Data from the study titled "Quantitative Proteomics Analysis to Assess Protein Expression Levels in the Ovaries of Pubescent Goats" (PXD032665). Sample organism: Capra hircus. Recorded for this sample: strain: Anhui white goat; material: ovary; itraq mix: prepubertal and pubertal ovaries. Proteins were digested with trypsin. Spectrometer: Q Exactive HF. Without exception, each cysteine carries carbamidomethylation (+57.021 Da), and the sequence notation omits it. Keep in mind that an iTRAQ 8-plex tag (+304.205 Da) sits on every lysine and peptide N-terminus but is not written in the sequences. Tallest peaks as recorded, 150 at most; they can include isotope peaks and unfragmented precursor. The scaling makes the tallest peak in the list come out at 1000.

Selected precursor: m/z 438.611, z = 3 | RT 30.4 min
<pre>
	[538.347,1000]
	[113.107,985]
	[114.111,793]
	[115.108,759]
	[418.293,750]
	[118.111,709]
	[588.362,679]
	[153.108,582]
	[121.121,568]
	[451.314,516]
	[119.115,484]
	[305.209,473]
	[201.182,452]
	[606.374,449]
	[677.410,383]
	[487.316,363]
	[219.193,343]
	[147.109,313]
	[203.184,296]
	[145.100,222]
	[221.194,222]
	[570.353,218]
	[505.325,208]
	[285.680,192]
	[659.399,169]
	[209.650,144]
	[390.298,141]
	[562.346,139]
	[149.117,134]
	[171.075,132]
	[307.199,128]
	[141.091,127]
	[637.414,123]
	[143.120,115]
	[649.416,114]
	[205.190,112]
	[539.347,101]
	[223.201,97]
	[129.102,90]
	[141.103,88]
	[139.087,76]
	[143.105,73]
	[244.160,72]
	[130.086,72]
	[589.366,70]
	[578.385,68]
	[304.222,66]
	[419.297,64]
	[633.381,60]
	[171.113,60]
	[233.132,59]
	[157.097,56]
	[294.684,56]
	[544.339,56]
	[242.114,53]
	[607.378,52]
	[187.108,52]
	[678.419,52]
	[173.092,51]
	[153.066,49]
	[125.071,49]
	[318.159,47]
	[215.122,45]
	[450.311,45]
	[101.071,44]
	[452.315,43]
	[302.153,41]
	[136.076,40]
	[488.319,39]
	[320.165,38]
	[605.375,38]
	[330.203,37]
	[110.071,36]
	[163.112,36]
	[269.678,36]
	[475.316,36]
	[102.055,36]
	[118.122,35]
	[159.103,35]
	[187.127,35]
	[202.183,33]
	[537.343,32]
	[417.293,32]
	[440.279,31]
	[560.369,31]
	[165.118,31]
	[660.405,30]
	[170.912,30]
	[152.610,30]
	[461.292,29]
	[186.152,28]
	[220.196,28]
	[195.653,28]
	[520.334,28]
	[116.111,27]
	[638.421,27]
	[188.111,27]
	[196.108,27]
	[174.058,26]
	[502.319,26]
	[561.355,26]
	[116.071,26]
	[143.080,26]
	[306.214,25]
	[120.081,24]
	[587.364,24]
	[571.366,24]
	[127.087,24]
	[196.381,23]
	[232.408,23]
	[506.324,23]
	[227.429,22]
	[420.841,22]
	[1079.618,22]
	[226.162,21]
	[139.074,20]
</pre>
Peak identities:
m/z 451.31: y1 +K
m/z 226.16: y1^2
m/z 538.35: y2 +S
m/z 269.68: y2^2
m/z 637.41: y3 +V
m/z 418.29: b1 +I
m/z 505.33: b2 +S
m/z 606.37: b3 +T
m/z 677.41: b4 +A
m/z 520.33: y2-H2O
m/z 487.32: b2-H2O
m/z 588.36: b3-H2O
m/z 659.40: b4-H2O
m/z 390.30: a1
m/z 578.39: a3
m/z 649.42: a4
m/z 171.11: internal AV
m/z 173.09: internal TA
m/z 187.11: internal VS
m/z 305.21: cleaved tag
m/z 113.11: tag reporter
m/z 114.11: tag reporter
m/z 115.11: tag reporter
m/z 116.11: tag reporter
m/z 118.11: tag reporter
m/z 118.12: tag reporter
m/z 119.12: tag reporter
m/z 121.12: tag reporter
m/z 306.21: cleaved tag M+1
m/z 419.30: b1 M+1
m/z 452.32: y1 M+1
m/z 488.32: b2-H2O M+1
m/z 506.32: b2 M+1
m/z 539.35: y2 M+1
m/z 589.37: b3-H2O M+1
m/z 607.38: b3 M+1
m/z 638.42: y3 M+1
m/z 660.41: b4-H2O M+1
m/z 678.42: b4 M+1
Best candidate: ISTAVSK 98%
Molecular formula: C44[13C]14H104N14[15N]2O17; Bonds covered: 6 of 6; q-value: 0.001; Observed mass: 1312.811 Da